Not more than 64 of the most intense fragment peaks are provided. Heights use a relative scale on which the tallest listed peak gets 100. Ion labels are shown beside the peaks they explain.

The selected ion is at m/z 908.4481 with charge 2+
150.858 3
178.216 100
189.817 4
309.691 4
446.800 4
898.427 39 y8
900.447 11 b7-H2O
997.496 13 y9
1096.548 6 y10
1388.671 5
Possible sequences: {"QDFSK[GG]VVPPLDEDGR": "low, 60%"}
Observed mass: 1814.882 Da

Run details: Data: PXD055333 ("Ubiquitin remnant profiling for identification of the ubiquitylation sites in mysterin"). Sample species: Homo sapiens. Proteins were subjected to digestion with trypsin. The instrument in this experiment was Orbitrap Fusion Lumos; ions were fragmented by HCD.